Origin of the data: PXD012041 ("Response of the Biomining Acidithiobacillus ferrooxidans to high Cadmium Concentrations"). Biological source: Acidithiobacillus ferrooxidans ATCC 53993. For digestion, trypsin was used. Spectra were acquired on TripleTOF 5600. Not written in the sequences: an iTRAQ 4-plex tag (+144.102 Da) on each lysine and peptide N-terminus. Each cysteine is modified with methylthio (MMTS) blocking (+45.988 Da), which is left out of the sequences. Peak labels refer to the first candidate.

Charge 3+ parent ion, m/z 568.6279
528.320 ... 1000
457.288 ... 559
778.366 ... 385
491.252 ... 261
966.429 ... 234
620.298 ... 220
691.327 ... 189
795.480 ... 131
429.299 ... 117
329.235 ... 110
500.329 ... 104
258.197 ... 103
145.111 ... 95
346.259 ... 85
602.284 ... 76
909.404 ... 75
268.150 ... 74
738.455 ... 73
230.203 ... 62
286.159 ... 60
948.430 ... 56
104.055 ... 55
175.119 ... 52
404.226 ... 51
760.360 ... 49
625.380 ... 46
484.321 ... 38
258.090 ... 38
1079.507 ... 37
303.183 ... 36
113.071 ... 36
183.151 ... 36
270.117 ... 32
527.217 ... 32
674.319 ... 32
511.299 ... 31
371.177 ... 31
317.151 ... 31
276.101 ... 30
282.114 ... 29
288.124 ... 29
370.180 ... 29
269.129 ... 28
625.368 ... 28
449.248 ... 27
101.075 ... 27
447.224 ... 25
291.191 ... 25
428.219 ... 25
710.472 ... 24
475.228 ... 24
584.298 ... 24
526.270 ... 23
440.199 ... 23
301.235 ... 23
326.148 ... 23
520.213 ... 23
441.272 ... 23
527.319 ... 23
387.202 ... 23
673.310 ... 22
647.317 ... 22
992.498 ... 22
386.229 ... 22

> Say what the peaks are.
175.119: y1
303.183: y2
404.226: y3
491.252: y4
620.298: y5
691.327: y6
778.366: y7
909.404: y8
966.429: y9
1079.507: y10
258.197: b1
329.235: b2
457.288: b3
528.320: b4
625.380: b5
738.455: b6
795.480: b7
387.202: y3-NH3
602.284: y5-H2O
674.319: y6-NH3
760.360: y7-H2O
948.430: y9-H2O
511.299: b4-NH3
230.203: a1
301.235: a2
429.299: a3
500.329: a4
258.090: internal GMS-H2O
276.101: internal GMS
104.055: imm M

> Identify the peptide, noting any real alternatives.
IAQAPLGMSAESTQR
P(correct): 99%
Could also be: none

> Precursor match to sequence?
The calculated value is m/z 568.6337, and the resulting error is -10.3 ppm.

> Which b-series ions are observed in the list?
b1, b2, b3, b4, b5, b6 and b7.

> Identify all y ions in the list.
y1, y2, y3, y4, y5, y6, y7, y8, y9 and y10.

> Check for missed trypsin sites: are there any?
None were missed.